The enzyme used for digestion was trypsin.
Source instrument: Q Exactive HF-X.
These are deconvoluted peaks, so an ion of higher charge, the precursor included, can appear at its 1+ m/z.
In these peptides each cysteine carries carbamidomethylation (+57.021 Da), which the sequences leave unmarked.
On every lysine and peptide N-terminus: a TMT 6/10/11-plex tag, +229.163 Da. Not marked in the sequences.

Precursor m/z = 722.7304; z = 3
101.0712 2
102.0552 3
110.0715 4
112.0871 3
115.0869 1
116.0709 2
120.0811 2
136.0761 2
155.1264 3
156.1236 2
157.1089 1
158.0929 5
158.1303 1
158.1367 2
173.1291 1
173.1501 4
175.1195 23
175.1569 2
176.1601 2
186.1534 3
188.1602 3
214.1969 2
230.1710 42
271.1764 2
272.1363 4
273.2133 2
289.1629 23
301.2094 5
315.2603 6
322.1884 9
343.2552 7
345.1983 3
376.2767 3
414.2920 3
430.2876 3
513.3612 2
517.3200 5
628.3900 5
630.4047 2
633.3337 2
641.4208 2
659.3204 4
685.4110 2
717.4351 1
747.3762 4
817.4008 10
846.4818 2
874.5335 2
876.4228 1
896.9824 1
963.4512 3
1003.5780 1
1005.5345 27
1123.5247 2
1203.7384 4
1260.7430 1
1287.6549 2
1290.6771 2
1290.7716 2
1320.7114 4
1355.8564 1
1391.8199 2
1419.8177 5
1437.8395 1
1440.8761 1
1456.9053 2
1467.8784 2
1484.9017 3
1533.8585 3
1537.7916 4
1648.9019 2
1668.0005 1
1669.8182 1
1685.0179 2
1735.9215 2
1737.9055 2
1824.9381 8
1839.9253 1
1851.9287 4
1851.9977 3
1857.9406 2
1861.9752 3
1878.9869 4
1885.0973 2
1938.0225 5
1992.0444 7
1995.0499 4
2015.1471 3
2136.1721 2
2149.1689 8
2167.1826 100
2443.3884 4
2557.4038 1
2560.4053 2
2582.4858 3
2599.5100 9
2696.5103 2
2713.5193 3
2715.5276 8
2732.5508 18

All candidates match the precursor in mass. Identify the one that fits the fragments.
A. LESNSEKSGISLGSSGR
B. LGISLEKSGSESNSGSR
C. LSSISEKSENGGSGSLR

LSSISEKSENGGSGSLR, candidate C. b and y ions matched to peaks: 3 for A, 4 for B and 17 for C.

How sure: secure
Peak assignments: {"102.06": "imm. E", "112.09": "imm. R-NH3", "157.11": "y1-H2O", "158.09": "y1-NH3", "175.12": "y1", "230.17": "tag ion", "271.18": "y2-NH3", "315.26": "a1", "343.26": "b1", "430.29": "b2", "517.32": "b3", "630.40": "b4", "633.33": "y7", "717.44": "b5", "747.38": "y8", "846.48": "b6", "876.42": "y9", "963.45": "y10", "1203.74": "b7", "1290.77": "b8", "1320.71": "y11", "1391.82": "a9", "1419.82": "b9", "1533.86": "b10", "1861.98": "b15-NH3", "1878.99": "b15"}